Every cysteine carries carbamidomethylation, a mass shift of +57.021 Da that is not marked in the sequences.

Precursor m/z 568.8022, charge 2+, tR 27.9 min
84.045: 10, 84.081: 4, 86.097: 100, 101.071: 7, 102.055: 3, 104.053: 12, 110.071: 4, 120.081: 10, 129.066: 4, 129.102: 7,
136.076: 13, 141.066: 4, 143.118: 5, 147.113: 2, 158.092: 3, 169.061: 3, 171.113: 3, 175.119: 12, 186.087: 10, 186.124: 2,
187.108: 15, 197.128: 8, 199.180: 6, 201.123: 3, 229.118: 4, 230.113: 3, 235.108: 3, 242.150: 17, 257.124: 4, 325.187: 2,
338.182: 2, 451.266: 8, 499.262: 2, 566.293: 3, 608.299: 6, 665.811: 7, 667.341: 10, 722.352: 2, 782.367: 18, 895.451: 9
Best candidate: AGLLDTDLYR, probability 99%
Chemical formula: C50H81N13O17; Calculated monoisotopic mass: 1135.5873 Da; Intensity explained: 63%; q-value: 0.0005; Observed mass: 1135.590 Da; Order taken from the database: A1-G2
Fragment annotation: 86.10 [immonium L/I], 101.07 [a2], 129.07 [b2], 136.08 [immonium Y], 143.12 [int GL-CO], 158.09 [y1-NH3], 171.11 [int GL], 175.12 [y1], 201.12 [int LD-CO], 229.12 [int LD], 242.15 [b3], 338.18 [y2], 451.27 [y3], 566.29 [y4], 667.34 [y5], 782.37 [y6], 895.45 [y7]

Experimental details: Proteins were cut into peptides with trypsin. Mass spectrometer: Q Exactive. Fragmentation method: HCD.